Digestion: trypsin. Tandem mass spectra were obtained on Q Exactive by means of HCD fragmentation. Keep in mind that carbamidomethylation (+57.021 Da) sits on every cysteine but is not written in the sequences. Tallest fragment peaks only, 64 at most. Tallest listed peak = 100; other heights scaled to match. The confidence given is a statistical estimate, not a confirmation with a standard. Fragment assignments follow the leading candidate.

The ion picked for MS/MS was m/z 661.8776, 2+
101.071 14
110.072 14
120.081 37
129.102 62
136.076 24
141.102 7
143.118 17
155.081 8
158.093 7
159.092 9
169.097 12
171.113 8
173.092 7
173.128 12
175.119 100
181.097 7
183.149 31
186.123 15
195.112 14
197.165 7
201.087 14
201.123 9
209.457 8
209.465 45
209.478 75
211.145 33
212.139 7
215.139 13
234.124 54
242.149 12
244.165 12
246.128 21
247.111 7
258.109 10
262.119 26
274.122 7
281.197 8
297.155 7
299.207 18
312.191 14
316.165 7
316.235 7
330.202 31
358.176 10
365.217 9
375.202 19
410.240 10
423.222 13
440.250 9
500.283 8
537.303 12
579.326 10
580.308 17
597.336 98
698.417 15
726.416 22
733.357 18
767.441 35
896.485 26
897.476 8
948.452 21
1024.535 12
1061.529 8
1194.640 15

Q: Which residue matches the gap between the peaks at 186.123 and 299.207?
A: The residue matching the gap of 113.084 is leucine or isoleucine (L/I), residue mass 113.084.

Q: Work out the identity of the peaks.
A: 175.119 is y1, 500.283 is y4, 597.336 is y5, 767.441 is y7, 896.485 is y8, 1024.535 is y9, 1194.640 is y11, 186.123 is b2, 299.207 is b3, 726.416 is b7, 158.093 is y1-NH3, 579.326 is y5-H2O, 580.308 is y5-NH3, 169.097 is b2-NH3, 281.197 is b3-H2O, 410.240 is b4-NH3, 698.417 is a7, 365.217 is internal GIPP, 423.222 is internal PPLD, 101.071 is imm(Q)

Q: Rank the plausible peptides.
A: KGLQEGIPPLDR
Confidence in the match: 0.99
Another precursor seems to contribute: NFLSQAGSSAAGGR (2+, m/z 661.83): 262.119 is b2, 375.202 is b3, 733.357 is y9, 948.452 is y11, 1061.529 is y12